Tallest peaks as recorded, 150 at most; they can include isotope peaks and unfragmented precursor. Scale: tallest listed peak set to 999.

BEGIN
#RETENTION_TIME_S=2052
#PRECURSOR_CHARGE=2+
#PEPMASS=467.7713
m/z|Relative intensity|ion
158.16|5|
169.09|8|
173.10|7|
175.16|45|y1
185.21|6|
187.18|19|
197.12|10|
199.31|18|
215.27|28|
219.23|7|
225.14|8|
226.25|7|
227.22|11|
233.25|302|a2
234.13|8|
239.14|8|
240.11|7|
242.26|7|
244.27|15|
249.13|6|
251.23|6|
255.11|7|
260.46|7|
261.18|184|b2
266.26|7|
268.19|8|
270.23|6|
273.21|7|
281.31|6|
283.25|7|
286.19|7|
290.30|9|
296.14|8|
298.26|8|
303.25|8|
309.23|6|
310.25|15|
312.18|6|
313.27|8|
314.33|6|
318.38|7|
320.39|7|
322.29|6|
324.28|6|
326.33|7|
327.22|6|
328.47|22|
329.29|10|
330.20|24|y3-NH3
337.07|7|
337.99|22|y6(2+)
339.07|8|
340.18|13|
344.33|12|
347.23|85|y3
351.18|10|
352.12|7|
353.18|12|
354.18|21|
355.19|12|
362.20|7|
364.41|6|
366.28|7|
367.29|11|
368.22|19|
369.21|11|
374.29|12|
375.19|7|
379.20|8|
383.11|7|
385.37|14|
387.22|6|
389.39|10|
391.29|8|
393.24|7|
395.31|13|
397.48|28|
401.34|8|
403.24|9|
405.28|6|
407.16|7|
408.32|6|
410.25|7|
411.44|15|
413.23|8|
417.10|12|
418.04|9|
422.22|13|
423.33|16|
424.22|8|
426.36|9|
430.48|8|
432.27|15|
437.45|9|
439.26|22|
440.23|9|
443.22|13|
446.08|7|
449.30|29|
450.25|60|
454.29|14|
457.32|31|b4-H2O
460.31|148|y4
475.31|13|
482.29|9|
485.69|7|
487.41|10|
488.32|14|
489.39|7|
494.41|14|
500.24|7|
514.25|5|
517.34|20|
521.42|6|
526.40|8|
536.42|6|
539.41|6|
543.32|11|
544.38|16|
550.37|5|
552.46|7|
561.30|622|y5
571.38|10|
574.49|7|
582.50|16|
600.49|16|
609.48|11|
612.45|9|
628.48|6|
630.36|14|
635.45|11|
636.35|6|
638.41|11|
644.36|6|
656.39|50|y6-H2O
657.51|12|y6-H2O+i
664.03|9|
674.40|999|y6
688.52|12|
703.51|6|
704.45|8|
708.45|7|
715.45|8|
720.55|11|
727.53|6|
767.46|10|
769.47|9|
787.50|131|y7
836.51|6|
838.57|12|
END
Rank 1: FLITIGDR, almost certain, 99%
Modifications: none
Elemental formula: C43H71N11O12
Calculated mass: 933.5284 Da
Intensity explained: 66%
Cleavages seen: 6 of 7
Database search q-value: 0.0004

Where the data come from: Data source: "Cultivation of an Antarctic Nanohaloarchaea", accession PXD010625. Digestion was done with trypsin. Acquisition was done on Orbitrap Fusion Lumos. Fragment masses are of low resolution, good to about 0.5 m/z.